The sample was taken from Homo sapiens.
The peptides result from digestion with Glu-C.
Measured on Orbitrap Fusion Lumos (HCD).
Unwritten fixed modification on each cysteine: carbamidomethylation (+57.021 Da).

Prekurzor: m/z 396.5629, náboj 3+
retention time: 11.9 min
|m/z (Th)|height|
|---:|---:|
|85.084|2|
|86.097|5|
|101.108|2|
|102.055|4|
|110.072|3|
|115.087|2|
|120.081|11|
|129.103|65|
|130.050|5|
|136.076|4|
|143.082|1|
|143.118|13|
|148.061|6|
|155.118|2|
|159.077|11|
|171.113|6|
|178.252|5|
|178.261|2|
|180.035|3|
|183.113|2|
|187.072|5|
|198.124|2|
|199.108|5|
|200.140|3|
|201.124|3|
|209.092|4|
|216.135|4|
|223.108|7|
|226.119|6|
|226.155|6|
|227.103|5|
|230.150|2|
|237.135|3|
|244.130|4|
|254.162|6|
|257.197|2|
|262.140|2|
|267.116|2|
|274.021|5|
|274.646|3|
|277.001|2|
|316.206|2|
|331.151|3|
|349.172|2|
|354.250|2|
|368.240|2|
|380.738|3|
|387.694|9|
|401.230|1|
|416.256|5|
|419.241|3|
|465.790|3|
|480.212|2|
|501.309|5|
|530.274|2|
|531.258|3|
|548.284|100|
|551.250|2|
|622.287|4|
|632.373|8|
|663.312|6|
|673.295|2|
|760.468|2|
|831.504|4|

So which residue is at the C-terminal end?
E, that is, glutamate.

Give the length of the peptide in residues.
It contains 11 residues.

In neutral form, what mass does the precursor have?
1186.667 Da, which is the difference m/z − 1.00728 multiplied by 3.

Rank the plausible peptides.
#1 DAAVAKSKLRE - 99%

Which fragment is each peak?
159.08 [a2]; 632.37 [y5]; 148.06 [y1]; 86.10 [imm(L/I)]; 130.05 [y1-H2O]; 416.26 [y7++]; 187.07 [b2]; 501.31 [y9++]; 831.50 [y7]; 102.06 [imm(E)]; 380.74 [y6++]; 465.79 [y8++]; 760.47 [y6]; 101.11 [imm(K)]